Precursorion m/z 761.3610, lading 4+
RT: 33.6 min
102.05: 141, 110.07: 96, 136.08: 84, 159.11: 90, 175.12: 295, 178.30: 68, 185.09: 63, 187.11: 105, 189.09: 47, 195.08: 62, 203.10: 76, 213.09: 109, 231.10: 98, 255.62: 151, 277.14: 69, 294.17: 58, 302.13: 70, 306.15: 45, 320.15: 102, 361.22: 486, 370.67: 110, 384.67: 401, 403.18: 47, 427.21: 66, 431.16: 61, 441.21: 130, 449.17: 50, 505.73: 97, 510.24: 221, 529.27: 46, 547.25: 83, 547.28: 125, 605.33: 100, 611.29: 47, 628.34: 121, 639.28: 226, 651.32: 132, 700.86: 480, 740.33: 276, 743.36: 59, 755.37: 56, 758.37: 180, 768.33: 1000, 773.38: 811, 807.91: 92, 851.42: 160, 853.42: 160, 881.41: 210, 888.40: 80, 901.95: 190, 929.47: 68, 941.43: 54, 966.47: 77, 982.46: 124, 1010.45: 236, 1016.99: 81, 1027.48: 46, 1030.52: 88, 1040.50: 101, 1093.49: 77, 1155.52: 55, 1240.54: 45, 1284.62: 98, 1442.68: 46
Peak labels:
y1 175.12
y3 361.22
y5 547.28
y7 773.38
y8 888.40
y12^2 651.32
y13^2 700.86
y14^2 758.37
y15^2 807.91
y16^2 851.42
y17^2 901.95
y18^2 966.47
y19^2 1016.99
b2 294.17
b4 510.24
b4^2 255.62
b5 639.28
b5^2 320.15
b6 768.33
b6^2 384.67
b7 881.41
b7^2 441.21
b8 1010.45
b8^2 505.73
b10 1240.54
y5-H2O 529.27
y7-H2O 755.37
y9-NH3 1027.48
y12-NH3 1284.62
b2-NH3 277.14
b9-H2O 1093.49
b9-H2O^2 547.25
a5 611.29
a6 740.33
a7 853.42
a8 982.46
SV-CO internal 159.11
DP-CO internal 185.09
SV internal 187.11
TS internal 189.09
ET-CO internal 203.10
DP internal 213.09
ET internal 231.10
SVD internal 302.13
TSVD internal 403.18
immonium E 102.05
immonium H 110.07
Call: HRTDEEIETETSVDVGSLRDPEADSVR
Match confidence: 99%
Monoisotopic mass: 3041.4174 Da; Protein: Cytochrome b-c1 complex subunit Rieske, mitochondrial (O3P69_016937, A0AAW0TUF3); Location: 178-204; Species: Scylla paramamosain; Order taken from the database: H1-R2, T3-D4, G16-R19, P21-E22, A23-D24, S25-V26

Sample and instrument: Sample origin: Scylla paramamosain. The protease used was trypsin. Spectra from Orbitrap Fusion Lumos, fragmentation method HCD.